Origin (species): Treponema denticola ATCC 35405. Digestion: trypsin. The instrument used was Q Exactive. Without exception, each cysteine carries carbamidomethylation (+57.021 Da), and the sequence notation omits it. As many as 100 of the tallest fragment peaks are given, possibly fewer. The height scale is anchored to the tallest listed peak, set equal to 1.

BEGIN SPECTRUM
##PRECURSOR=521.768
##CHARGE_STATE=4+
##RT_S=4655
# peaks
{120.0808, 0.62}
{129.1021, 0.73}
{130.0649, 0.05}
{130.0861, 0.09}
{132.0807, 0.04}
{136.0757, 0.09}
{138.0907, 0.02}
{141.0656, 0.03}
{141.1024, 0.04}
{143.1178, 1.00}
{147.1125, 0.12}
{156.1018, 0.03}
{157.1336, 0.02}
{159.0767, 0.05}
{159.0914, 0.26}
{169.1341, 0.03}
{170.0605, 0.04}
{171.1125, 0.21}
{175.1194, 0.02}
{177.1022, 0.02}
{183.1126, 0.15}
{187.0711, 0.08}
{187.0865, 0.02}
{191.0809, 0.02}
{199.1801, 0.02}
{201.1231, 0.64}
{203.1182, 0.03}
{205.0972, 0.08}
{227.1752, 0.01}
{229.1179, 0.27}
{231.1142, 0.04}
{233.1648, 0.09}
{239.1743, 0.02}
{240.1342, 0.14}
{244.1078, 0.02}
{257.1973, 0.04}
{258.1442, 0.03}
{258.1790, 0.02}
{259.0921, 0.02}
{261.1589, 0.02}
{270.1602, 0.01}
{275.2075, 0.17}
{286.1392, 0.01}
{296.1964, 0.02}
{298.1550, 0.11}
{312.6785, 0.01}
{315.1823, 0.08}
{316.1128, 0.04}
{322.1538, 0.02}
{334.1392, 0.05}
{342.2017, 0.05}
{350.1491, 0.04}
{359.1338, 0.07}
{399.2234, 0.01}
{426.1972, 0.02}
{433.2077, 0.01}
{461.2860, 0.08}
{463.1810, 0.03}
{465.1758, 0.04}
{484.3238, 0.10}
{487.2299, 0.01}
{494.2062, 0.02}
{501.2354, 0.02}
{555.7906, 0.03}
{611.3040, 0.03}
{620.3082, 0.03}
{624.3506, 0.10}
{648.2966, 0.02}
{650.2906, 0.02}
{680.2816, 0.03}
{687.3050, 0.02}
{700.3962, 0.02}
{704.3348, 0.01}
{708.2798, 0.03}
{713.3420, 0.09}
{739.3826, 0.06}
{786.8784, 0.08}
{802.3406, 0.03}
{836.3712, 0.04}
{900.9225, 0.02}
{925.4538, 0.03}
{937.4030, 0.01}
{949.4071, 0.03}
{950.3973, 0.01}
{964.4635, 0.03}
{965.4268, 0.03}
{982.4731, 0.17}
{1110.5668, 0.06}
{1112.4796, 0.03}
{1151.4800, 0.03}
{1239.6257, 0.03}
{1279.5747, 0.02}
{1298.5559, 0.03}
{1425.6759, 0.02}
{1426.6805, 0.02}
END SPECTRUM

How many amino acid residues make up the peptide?
It contains 17 residues.

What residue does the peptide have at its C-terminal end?
It is lysine (K).

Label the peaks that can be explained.
y1 = 147.1125, y2 = 275.2075, y3 = 461.2860, y4 = 624.3506, y4++ = 312.6785, y5 = 739.3826, y6 = 925.4538, y7 = 982.4731, y8 = 1110.5668, y8++ = 555.7906, y9 = 1239.6257, y9++ = 620.3082, y11 = 1425.6759, y11++ = 713.3420, y12++ = 786.8784, y14++ = 900.9225, b2 = 171.1125, b4 = 399.2234, y1-H2O = 129.1021, y1-NH3 = 130.0861, y2-H2O = 257.1973, y2-NH3 = 258.1790, y7-H2O = 964.4635, y9-H2O++ = 611.3040, y11-H2O++ = 704.3348, a2 = 143.1178, internal-GE-CO = 159.0767, internal-FG-CO = 177.1022, internal-GE = 187.0711, internal-LL-CO = 199.1801, internal-LD-CO = 201.1231, internal-FG = 205.0972, internal-LL = 227.1752, internal-LD = 229.1179, internal-LF-CO = 233.1648, internal-EK-H2O = 240.1342, internal-GW = 244.1078, internal-EK = 258.1442, internal-EE = 259.0921, internal-LF = 261.1589, internal-WK = 315.1823, internal-GEE = 316.1128, internal-YW-CO = 322.1538, internal-FGE = 334.1392, internal-LLD = 342.2017, internal-YW = 350.1491, internal-GWD = 359.1338, internal-DLFG = 433.2077, internal-FGEE = 463.1810, internal-WDY = 465.1758, internal-KGWD = 487.2299, F immonium = 120.0808, Y immonium = 136.0757, W immonium = 159.0914, y11 M+1 = 1426.6805

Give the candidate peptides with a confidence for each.
GLLDLFGEEKGWDYWKK
Confidence: 99%

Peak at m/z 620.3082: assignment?
m/z 620.3082 is identified as y9++, representing the last 9 residues (EKGWDYWKK), charge 2+.

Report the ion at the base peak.
Peak m/z 143.1178 -> a2: the first 2 residues (GL), charge 1+, minus CO.

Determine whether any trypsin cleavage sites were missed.
2 left uncut: after K10 and K16.

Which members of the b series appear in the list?
b2 and b4.